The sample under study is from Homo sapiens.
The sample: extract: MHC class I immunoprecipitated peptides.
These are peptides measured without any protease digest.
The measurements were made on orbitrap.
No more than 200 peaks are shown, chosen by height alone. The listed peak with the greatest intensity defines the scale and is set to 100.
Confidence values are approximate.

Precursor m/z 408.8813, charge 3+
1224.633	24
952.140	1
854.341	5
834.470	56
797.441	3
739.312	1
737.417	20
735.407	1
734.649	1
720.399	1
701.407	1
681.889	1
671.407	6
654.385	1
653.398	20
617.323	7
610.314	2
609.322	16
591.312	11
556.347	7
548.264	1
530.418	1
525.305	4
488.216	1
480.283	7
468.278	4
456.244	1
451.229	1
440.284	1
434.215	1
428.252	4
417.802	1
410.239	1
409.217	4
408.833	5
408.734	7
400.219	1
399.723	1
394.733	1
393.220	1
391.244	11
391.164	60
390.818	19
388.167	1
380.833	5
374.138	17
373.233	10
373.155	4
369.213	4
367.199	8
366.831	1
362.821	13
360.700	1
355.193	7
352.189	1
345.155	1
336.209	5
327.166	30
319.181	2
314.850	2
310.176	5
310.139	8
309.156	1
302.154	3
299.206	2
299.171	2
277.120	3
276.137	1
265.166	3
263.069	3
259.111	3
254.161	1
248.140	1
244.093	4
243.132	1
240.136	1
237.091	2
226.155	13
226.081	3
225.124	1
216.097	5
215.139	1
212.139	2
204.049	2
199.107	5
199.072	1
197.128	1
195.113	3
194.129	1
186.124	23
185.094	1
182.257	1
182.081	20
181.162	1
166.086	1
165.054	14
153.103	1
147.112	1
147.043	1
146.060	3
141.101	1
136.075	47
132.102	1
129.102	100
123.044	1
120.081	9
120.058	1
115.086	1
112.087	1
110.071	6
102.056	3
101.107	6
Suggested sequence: KM[Oxidation]DPKELGKY, high, 99%
Mods: oxidation on M2
Molecular formula: C54H89N13O17S
Calculated mass: 1223.6220 Da
Intensity explained: 51%
Backbone bonds with an ion: 8 of 9
Organism: Homo sapiens
Measured neutral mass: 1223.622 Da
Stretches of unproven order: K1-M2
Assigned peaks: 391.164: b3, 834.470: y7, 136.075: imm Y, 327.166: b3-CH4SO, 1224.633: parent, 653.398: int(PKELGK), 182.081: y1, 737.417: y6, 374.138: b3-NH3, 609.322: y5, 591.312: y5-H2O, 367.199: y3, 480.283: y4, 101.107: a1, 310.176: y2, 373.155: b3-H2O, 369.213: y6^2, 525.305: int(PKELG), 468.278: int(PKEL), 428.252: int(KELG), 102.056: imm E, 259.111: b2-NH3, 212.139: b2-CH4SO, 299.206: int(LGK), 276.137: b2, 248.140: a2, 488.216: b4, 720.399: y6-NH3, 360.700: y6-NH3^2